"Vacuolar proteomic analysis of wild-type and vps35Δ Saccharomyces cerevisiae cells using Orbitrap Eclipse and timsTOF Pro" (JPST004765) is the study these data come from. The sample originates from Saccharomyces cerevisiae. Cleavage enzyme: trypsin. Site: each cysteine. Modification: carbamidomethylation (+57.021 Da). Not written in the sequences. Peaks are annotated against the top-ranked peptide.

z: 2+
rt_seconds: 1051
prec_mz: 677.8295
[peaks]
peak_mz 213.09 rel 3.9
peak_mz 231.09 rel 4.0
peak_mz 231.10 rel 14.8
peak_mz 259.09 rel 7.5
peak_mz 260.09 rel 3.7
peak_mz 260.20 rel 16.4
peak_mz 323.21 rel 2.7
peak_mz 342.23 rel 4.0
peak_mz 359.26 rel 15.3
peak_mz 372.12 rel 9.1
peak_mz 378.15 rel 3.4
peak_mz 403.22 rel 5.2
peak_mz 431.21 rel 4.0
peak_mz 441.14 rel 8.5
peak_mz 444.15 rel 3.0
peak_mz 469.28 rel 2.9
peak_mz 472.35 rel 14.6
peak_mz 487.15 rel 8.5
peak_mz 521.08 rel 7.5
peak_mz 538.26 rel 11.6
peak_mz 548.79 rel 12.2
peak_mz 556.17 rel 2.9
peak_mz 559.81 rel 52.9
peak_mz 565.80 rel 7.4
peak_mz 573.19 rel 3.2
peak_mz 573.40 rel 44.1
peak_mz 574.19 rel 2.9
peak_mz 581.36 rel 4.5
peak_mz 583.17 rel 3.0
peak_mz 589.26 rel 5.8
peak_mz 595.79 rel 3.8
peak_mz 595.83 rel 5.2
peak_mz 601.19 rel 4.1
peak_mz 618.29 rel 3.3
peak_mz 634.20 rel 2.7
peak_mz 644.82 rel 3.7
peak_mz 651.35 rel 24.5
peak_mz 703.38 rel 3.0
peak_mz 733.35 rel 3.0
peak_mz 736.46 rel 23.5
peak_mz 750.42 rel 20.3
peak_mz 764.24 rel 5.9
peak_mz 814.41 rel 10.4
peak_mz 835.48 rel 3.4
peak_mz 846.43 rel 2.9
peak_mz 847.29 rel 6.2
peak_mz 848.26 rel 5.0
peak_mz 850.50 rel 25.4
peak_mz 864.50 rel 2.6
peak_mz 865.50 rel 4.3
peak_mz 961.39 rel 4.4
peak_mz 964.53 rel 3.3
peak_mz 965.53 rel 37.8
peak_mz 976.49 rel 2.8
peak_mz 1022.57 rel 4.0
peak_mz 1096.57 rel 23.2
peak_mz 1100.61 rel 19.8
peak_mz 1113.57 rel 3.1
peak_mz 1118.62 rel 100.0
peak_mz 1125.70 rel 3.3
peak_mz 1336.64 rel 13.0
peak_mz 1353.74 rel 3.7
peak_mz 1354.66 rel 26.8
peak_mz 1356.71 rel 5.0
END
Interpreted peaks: 260.20: y2 +LK | 359.26: y3 +V | 472.35: y4 +L | 573.40: y5 +T | 736.46: y6 +Y | 850.50: y7 +N | 965.53: y8 +D | 1096.57: y9 +M | 548.79: y9++ | 259.09: b2 +EE | 372.12: b3-H2O | 487.15: b4-H2O | 601.19: b5-H2O | 231.10: a2
Proposed sequence: EEMDNYTLVLK, probability 99%
Elemental formula: C59H95N13O21S
Mass error: -3.1 ppm
Explained intensity: 37%
From protein: Putative Xaa-Pro aminopeptidase FRA1 (FRA1, Q07825)